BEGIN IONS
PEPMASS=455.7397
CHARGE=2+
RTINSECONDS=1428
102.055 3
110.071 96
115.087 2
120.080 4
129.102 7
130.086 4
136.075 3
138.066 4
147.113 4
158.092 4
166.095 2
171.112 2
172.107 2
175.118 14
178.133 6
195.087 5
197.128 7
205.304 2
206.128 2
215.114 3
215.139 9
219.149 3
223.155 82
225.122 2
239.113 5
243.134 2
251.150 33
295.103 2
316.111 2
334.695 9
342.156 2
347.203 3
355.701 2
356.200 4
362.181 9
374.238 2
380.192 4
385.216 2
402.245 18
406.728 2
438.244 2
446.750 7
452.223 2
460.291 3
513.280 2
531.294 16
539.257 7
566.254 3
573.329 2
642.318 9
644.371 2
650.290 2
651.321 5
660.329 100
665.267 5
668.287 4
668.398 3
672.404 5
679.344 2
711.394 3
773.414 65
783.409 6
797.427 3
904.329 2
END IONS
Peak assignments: 102.055 immonium E, 110.071 immonium H, 158.092 y1-NH3+, 171.112 internal-GL, 175.118 y1+, 215.114 y2-NH3+, 215.139 internal-IE-CO, 223.155 a2+, 225.122 internal-IE-H2O, 243.134 internal-IE, 251.150 b2+, 316.111 internal-EEG, 362.181 b3-H2O+, 380.192 b3+, 385.216 y4-NH3+, 402.245 y4+, 513.280 y5-H2O+, 566.254 b5+, 642.318 y6-H2O+, 660.329 y6+, 679.344 b6+, 773.414 y7+
Proposed peptides:
* HIEEGLGR, secure
Chemical formula: C38H63N13O13
Monoisotopic mass: 909.4668 Da
Backbone bonds with an ion: 7 of 7
Order taken from the database: none

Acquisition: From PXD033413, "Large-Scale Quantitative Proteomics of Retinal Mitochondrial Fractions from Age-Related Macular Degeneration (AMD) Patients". Source organism: Homo sapiens. Sample conditions: material: retinal pigment epithelium, organelle-enriched fraction; clinical group: early AMD (Minnesota Grading System stage 2). The protein sample was treated with trypsin for digestion. The instrument in this experiment was Orbitrap Fusion Lumos.